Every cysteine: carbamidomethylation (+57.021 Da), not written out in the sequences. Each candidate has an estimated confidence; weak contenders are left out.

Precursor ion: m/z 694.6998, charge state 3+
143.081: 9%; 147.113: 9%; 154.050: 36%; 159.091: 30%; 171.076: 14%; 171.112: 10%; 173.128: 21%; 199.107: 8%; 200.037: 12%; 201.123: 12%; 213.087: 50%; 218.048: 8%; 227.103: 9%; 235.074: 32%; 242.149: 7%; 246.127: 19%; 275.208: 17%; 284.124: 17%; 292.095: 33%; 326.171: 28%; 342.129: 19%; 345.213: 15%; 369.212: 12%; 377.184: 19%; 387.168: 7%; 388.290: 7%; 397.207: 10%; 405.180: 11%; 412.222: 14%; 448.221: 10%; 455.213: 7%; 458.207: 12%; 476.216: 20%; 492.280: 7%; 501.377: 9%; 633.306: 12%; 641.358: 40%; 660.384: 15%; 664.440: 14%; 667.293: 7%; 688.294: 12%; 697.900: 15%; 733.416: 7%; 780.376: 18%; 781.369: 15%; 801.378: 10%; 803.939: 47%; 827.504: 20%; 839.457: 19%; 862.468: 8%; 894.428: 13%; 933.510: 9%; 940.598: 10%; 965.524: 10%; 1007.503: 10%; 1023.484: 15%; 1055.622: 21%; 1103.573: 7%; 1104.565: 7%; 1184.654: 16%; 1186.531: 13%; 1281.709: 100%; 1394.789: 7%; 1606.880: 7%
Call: SM(+15.99)GLAPDLPEDLYYLIKK
How sure: confident
Bond coverage: 14 of 17; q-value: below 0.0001; Protein's organism: Nasonia vitripennis
What each peak is:
1281.709: y10
213.087: internal-PD
803.939: y13^2
641.358: y10^2
292.095: b3
235.074: b2
326.171: internal-PDL
1055.622: y8
476.216: b5
827.504: y6
839.457: y14^2
377.184: a4
342.129: internal-PED
284.124: internal-APD
275.208: y2
1184.654: y9
697.900: y11^2
171.076: b2-CH4SO
664.440: y5
458.207: b5-H2O
688.294: b7
405.180: b4
397.207: internal-LAPD
171.112: internal-GL
448.221: a5
801.378: b8
147.113: y1
227.103: internal-PE
501.377: y4
199.107: internal-PE-CO
1394.789: y11
667.293: internal-PDLPED
1606.880: y13
455.213: internal-DLPE
242.149: internal-GLA
388.290: y3
387.168: b4-H2O
Probable co-eluting peptide: GHAAPILYAAWAEAGLFPTK [z=3] - y3 345.213, y4 492.280, b7 660.384, y8 862.468, b10 965.524

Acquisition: The origin of the sample is Nasonia vitripennis. Protease: trypsin. These spectra were measured on Q Exactive HF.